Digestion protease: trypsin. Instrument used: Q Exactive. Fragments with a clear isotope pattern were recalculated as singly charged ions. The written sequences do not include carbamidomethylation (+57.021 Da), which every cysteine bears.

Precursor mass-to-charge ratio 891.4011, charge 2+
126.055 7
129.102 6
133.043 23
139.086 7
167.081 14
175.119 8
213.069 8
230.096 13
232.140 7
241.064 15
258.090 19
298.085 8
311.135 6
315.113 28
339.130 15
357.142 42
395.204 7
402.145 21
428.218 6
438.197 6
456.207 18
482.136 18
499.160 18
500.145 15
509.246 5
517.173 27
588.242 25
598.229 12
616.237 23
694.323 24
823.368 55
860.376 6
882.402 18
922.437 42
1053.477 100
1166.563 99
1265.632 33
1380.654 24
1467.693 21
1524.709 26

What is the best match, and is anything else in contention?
{"CPGSDVIMVENANYGR": "99%"}

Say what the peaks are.
133.043 = a1 | 175.119 = y1 | 230.096 = a2 | 232.140 = y2 | 258.090 = b2 | 315.113 = b3 | 357.142 = PGSD internal | 395.204 = y3 | 402.145 = b4 | 456.207 = PGSDV internal | 499.160 = b5-H2O | 509.246 = y4 | 517.173 = b5 | 588.242 = a6 | 598.229 = b6-H2O | 616.237 = b6 | 694.323 = y6 | 823.368 = y7 | 882.402 = prec-H2O++ | 922.437 = y8 | 1053.477 = y9 | 1166.563 = y10 | 1265.632 = y11 | 1380.654 = y12 | 1467.693 = y13 | 1524.709 = y14

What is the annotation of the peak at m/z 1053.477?
The peak at m/z 1053.477 belongs to y9, i.e. the last 9 residues (MVENANYGR), charge 1+.